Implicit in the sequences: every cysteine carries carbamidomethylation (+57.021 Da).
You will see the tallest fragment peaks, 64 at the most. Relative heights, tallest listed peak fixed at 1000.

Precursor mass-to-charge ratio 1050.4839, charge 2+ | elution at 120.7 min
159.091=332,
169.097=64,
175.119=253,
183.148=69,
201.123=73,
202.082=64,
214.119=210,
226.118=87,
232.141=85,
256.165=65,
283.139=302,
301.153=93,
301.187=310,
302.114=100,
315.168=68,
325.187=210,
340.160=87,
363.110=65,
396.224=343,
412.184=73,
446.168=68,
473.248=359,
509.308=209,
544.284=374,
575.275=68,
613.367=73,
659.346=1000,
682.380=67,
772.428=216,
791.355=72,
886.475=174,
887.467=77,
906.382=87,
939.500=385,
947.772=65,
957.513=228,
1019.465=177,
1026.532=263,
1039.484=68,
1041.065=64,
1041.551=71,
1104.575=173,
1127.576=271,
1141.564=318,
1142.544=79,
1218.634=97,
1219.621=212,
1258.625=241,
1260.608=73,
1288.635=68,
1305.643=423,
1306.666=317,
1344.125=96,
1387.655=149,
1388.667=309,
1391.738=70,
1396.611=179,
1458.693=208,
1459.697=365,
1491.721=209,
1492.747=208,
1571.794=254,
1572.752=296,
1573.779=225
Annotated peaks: imm(W) = 159.091 | y1 = 175.119 | y2 = 232.141 | NLP internal = 325.187 | ANLP internal = 396.224 | b4 = 446.168 | y5-H2O = 544.284 | y6 = 659.346 | y7 = 772.428 | y8 = 886.475 | y9-H2O = 939.500 | y9 = 957.513 | y10 = 1104.575 | y11 = 1218.634 | y12-NH3 = 1288.635 | y12 = 1305.643 | y13 = 1491.721
Putative peptide: GSWDYWSNFANLPQTTGR
Certainty: 99%
Mods: none | Calculated monoisotopic mass: 2098.9497 Da | Explained intensity: 39% | Bond coverage: 11 of 17 | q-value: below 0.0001 | Protein match: TRAP transporter small permease protein (SPO2627, Q5LQ69) | Residues: 107-124 | Organism: Ruegeria pomeroyi

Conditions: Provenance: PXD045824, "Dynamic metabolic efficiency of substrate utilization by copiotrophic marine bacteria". The study covers Alteromonas macleodii and Ruegeria pomeroyi DSS-3. Experimental condition: strain: DSS-3; material: cells; medium: acetate. Enzymatic digestion was performed using trypsin. The spectra were recorded on Orbitrap Fusion.